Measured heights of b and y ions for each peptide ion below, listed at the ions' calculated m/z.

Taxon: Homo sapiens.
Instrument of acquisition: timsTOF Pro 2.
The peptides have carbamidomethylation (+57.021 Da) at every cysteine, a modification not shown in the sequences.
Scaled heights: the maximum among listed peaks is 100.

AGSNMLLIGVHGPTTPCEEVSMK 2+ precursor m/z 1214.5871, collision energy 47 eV
574.27  60.0 (b6)
687.35  100.0 (b7)
722.34  33.8 (y6)
800.43  87.7 (b8)
956.52  40.0 (b10)
1093.58  81.5 (b11)
1335.59  16.9 (y12)
1449.75  53.9 (b15)
1472.65  35.4 (y13)
1628.74  15.4 (y15)

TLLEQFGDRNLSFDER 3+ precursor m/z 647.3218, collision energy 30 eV
215.14  100.0 (b2)
304.16  19.3 (y2)
328.22  98.2 (b3)
457.27  96.5 (b4)
518.76  93.0 (y8++)
585.32  22.8 (b5)
587.80  47.4 (b10++)
604.79  19.3 (y10++)
653.29  19.3 (y5)
678.32  36.8 (y11++)
742.35  45.6 (y12++)
863.41  66.7 (y14++)

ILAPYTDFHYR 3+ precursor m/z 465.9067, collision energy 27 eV
311.66  68.4 (y4++)
338.18  100.0 (y2)
419.70  54.0 (y6++)
475.24  85.5 (y3)
501.23  96.0 (y7++)
549.75  65.8 (y8++)
585.27  93.4 (y9++)
622.31  69.7 (y4)
737.34  46.0 (y5)
838.38  98.7 (y6)
921.47  71.0 (b8)
1001.45  81.6 (y7)
1098.50  67.1 (y8)